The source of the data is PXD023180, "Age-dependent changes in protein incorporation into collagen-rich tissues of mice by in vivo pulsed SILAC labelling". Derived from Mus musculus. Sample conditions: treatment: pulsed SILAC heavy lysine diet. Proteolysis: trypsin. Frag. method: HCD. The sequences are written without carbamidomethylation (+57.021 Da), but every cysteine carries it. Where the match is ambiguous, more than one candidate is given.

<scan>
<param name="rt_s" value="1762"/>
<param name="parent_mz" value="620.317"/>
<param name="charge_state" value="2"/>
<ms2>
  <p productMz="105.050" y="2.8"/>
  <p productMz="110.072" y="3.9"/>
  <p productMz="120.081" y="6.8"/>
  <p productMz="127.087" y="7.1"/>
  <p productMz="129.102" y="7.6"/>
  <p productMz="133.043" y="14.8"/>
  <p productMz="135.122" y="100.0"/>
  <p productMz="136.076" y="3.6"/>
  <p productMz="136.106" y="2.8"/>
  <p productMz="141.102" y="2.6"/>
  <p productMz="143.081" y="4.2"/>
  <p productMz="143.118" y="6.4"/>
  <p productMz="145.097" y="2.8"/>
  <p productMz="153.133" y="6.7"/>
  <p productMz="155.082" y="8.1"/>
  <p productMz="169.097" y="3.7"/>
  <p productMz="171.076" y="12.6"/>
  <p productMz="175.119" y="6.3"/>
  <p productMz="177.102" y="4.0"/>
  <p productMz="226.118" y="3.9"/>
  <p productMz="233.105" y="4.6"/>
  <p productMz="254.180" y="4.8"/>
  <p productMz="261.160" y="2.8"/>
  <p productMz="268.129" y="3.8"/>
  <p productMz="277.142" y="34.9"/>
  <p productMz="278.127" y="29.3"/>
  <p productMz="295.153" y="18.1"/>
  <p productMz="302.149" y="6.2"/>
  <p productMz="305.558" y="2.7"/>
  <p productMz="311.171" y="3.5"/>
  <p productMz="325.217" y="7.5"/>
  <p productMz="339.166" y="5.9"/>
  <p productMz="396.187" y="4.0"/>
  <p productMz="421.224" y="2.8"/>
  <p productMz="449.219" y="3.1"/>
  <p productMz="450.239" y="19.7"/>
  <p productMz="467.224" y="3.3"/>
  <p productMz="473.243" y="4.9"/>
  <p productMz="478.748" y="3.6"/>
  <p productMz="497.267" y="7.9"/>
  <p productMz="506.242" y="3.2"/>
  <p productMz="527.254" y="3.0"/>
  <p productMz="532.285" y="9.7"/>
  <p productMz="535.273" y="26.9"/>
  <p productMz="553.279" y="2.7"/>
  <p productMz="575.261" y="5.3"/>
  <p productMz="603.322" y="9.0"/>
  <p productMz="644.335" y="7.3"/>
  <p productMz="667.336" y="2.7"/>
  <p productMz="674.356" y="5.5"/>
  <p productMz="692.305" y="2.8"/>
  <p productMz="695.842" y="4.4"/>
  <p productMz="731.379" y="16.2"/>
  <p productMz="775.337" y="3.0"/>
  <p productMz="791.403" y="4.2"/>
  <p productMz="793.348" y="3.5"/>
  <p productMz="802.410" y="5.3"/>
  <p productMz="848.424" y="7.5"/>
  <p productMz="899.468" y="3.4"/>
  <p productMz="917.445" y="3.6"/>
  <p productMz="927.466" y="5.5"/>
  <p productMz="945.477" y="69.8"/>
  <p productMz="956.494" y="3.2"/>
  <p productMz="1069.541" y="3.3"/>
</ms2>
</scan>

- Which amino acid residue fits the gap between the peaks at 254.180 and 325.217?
  Observed difference: 71.037. Matching residue: alanine (A). Residue mass: 71.037.

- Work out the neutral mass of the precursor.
  Mass (neutral) 1238.619 Da, computed as (m/z − 1.00728) × 2.

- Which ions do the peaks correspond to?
  * 153.13 = y1 +K[Label:13C(6)]
* 254.18 = y2 +T
* 325.22 = y3 +A
* 497.27 = y5 +GD
* 644.34 = y6 +F
* 791.40 = y7 +F
* 848.42 = y8 +G
* 945.48 = y9 +P
* 473.24 = y9++
* 295.15 = b2 +CK[Label:13C(6)]
* 135.12 = y1-H2O
* 136.11 = y1-NH3
* 927.47 = y9-H2O
* 277.14 = b2-H2O
* 278.13 = b2-NH3
* 133.04 = a1
* 302.15 = int(PGF)
* 449.22 = int(PGFF)
* 506.24 = int(PGFFG)
* 120.08 = immonium F

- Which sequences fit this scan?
  CK[Label:13C(6)]PGFFGDATK[Label:13C(6)] - 99%

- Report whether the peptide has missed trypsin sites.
  None.

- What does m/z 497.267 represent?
  Assignment for m/z 497.267: y5, i.e. the last 5 residues (GDATK), charge 1+.

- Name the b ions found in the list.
  b2.

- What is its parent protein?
  Basement membrane-specific heparan sulfate proteoglycan core protein (Hspg2, Q05793), residues 795 to 805.